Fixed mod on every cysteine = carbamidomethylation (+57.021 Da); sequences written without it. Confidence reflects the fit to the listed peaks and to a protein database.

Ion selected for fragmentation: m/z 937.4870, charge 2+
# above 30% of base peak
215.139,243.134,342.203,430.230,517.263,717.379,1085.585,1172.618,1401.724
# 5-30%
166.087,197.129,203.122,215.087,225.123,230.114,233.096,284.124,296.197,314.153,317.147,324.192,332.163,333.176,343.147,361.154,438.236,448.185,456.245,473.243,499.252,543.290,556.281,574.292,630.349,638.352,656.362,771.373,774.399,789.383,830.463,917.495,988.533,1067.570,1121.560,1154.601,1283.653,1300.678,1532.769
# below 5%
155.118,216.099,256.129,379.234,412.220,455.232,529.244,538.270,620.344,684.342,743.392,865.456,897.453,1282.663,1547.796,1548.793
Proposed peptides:
1. EIVMTQSPASLSLSPGEK (0.99)
Chemical formula: C80H136N20O29S | Monoisotopic mass: 1872.9503 Da | Backbone bonds with an ion: 14 of 17 | Measured neutral mass: 1872.959 Da | Residues whose order the peaks leave open: E1-I2, G16-K18
Interpreted peaks: 215.087 [int MT-H2O]; 215.139 [a2]; 216.099 [int QS]; 225.123 [b2-H2O]; 230.114 [int TQ]; 233.096 [int MT]; 243.134 [b2]; 256.129 [int SPA]; 284.124 [int PGE]; 314.153 [int VMT-H2O]; 317.147 [int TQS]; 324.192 [b3-H2O]; 332.163 [int VMT]; 333.176 [y3]; 342.203 [b3]; 343.147 [int MTQ-H2O]; 361.154 [int MTQ]; 412.220 [y4-H2O]; 430.230 [y4]; 448.185 [int MTQS]; 455.232 [b4-H2O]; 456.245 [int PASLS]; 473.243 [b4]; 499.252 [y5-H2O]; 517.263 [y5]; 556.281 [b5-H2O]; 574.292 [b5]; 630.349 [y6]; 684.342 [b6-H2O]; 717.379 [y7]; 771.373 [b7-H2O]; 789.383 [b7]; 830.463 [y8]; 917.495 [y9]; 988.533 [y10]; 1067.570 [y11-H2O]; 1085.585 [y11]; 1154.601 [y12-H2O]; 1172.618 [y12]; 1282.663 [y13-H2O]; 1283.653 [y13-NH3]; 1300.678 [y13]; 1401.724 [y14]; 1532.769 [y15]

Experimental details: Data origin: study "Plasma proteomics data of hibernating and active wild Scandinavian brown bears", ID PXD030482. The sample was obtained from Ursus arctos arctos. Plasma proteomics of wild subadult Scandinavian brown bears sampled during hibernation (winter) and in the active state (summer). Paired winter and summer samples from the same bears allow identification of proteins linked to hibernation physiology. Sample details: material: blood plasma (EDTA); extract: 50K MWCO filter permeate. The proteins had been digested by trypsin. These are HCD spectra acquired on Q Exactive HF.